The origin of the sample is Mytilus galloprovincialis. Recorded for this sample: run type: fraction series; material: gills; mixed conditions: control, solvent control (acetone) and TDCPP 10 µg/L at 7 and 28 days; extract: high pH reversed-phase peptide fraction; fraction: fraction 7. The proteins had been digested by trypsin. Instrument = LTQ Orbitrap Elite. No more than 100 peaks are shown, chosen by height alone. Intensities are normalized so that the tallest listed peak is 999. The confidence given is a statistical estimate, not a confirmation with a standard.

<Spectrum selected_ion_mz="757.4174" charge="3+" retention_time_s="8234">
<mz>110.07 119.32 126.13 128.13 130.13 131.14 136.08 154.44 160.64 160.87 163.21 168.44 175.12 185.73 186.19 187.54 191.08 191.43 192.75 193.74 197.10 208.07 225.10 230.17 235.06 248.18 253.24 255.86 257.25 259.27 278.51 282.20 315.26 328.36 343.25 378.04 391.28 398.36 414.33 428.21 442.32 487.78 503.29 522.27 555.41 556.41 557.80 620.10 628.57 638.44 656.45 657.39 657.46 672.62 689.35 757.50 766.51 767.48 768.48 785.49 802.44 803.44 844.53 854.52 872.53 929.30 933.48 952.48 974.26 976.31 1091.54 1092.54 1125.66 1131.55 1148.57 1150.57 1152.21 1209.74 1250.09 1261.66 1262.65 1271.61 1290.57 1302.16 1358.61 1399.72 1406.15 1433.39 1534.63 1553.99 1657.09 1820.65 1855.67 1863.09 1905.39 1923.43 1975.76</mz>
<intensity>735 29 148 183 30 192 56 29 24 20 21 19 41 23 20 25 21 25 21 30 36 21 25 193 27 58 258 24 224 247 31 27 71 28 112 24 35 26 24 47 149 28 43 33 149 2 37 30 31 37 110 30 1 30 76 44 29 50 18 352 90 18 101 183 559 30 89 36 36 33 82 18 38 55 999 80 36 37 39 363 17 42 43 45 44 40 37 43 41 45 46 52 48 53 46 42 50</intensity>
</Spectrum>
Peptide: (tmt)-IVLTESHIGGTMIGEQISR
Probability: 0.99
Formula: C95[13C]4H169N26[15N]O31S; Monoisotopic mass: 2269.2303 Da; Share of listed intensity explained: 67%; Source protein: Prostaglandin reductase 1 (MGAL_10B012556, A0A8B6D491); Protein positions: 52-70; Organism: Mytilus galloprovincialis; Neutral mass: 2269.230 Da; Order not shown by the fragments: G10-T11, G14-E15, Q16-S18
What each peak is: imm H at 110.07 | reporter at 126.13 | reporter at 128.13 | reporter at 130.13 | reporter at 131.14 | y1 at 175.12 | int. SH-CO at 197.10 | int. SH at 225.10 | intact tag at 230.17 | a1 at 315.26 | b1 at 343.25 | a2 at 414.33 | int. IGEQ at 428.21 | b2 at 442.32 | y4 at 503.29 | b3 at 555.41 | b3 isotope at 556.41 | b4-H2O at 638.44 | b4 at 656.45 | b4 isotope at 657.46 | y6 at 689.35 | a5 at 757.50 | b5-H2O at 767.48 | b5-H2O isotope at 768.48 | b5 at 785.49 | y7 at 802.44 | y7 isotope at 803.44 | a6 at 844.53 | b6-H2O at 854.52 | b6 at 872.53 | y8 at 933.48 | y10 at 1091.54 | y10 isotope at 1092.54 | y11-NH3 at 1131.55 | y11 at 1148.57 | y12 at 1261.66 | y12 isotope at 1262.65